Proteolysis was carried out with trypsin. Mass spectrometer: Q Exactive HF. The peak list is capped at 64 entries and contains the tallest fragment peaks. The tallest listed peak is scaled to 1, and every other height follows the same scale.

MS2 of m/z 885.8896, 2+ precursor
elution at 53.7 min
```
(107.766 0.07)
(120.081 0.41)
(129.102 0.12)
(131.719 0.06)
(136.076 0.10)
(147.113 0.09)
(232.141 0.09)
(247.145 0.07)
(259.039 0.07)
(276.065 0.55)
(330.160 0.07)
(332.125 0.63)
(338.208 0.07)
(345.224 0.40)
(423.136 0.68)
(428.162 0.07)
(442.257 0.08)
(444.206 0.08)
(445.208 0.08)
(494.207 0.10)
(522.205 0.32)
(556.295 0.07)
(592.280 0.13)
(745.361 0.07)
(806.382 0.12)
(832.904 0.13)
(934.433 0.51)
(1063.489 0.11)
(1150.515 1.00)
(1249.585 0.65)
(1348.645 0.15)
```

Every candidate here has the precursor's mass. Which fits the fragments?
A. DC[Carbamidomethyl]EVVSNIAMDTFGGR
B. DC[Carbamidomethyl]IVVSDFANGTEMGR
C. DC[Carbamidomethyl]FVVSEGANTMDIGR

It's C: DC[Carbamidomethyl]FVVSEGANTMDIGR. Ion types: b and y; matched: 2 for A, 2 for B and 11 for C.

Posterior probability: 99%
Fragment ions:
| m/z | ion |
|---|---|
| 1150.515 | y11 |
| 423.136 | b3 |
| 1249.585 | y12 |
| 276.065 | b2 |
| 934.433 | y9 |
| 120.081 | imm F |
| 345.224 | y3 |
| 522.205 | b4 |
| 1348.645 | y13 |
| 806.382 | y7 |
| 1063.489 | y10 |
| 494.207 | a4 |
| 232.141 | y2 |
| 247.145 | internal FV |